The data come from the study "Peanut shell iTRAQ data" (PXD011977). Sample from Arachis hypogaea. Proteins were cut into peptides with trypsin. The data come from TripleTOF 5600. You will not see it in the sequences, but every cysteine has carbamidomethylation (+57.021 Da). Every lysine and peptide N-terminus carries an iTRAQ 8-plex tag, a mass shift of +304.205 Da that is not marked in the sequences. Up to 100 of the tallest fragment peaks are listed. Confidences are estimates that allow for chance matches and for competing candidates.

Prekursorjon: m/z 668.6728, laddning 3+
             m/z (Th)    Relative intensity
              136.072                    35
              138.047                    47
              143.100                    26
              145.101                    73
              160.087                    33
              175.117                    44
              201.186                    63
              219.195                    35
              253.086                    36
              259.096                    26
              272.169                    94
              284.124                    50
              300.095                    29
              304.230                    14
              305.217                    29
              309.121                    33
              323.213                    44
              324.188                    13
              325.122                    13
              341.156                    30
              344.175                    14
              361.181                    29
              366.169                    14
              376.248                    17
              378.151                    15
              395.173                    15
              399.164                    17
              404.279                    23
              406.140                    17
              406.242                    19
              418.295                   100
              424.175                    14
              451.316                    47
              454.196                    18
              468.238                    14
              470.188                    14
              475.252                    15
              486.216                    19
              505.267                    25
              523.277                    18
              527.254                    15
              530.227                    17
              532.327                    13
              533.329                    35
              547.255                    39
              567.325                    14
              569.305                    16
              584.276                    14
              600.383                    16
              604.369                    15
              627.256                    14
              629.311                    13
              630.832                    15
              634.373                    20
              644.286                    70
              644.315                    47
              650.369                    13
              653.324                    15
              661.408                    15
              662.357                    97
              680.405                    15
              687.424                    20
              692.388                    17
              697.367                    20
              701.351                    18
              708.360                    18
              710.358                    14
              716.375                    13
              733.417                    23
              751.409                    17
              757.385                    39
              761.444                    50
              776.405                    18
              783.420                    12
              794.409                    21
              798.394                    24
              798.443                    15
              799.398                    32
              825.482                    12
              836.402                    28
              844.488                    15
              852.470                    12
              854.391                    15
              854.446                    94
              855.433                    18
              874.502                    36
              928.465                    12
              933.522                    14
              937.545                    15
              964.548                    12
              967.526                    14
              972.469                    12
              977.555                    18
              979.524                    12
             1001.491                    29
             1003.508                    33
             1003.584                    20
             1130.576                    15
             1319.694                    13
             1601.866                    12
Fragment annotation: y1 (175.117) | internal-PGE (284.124) | tag ion (305.217) | y3 (361.181) | b1 (418.295) | internal-PGEGE (470.188) | y5-17 (530.227) | b2 (533.329) | y5 (547.255) | y6-17 (627.256) | a3 (634.373) | y6 (644.286) | b3 (662.357) | y7 (757.385) | b4 (761.444) | y8-18 (836.402) | y8 (854.446) | b5 (874.502) | y9 (1001.491) | b6 (1003.584) | y10 (1130.576)
Putative IDs:
1. IDEVLEFPLPGEGER, 0.99
Elemental formula: C83[13C]7H142N21[15N]O29
Monoisotopic mass: 2003.0518 Da
Intensity explained: 34%
Precursor neutral mass: 2002.997 Da